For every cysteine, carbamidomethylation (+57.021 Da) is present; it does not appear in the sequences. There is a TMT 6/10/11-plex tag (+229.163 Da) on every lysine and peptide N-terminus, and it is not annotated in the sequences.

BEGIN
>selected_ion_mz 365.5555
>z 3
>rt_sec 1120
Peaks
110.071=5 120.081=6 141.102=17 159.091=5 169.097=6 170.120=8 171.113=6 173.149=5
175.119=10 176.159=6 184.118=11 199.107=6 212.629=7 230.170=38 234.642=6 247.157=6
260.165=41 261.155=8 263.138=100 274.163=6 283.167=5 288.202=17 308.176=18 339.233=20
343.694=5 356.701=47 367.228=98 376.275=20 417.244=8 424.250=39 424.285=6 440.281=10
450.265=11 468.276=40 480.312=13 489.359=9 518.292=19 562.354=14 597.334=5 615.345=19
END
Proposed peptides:
1) HLPTEIR	0.99
Modifications: only the fixed ones; Calculated mass: 1093.6447 Da; Precursor error: -0.0 ppm; Intensity explained: 39%; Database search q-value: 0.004; Precursor neutral mass: 1093.645 Da
Peak labels:
ion	m/z
imm(H)	110.071
y1	175.119
b1^2+	184.118
whole tag	230.170
y2	288.202
y5^2+	308.176
a1	339.233
b1	367.228
y3	417.244
b2	480.312
y4	518.292
y5-H2O	597.334
y5	615.345

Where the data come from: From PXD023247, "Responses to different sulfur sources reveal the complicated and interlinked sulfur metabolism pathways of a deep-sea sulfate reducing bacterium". The origin of the sample is Oceanidesulfovibrio marinus. Sample conditions: run type: fraction series; strain: CS1; material: cells. Protease for the digest: trypsin. Tandem mass spectra were obtained on Q Exactive Plus by means of HCD fragmentation.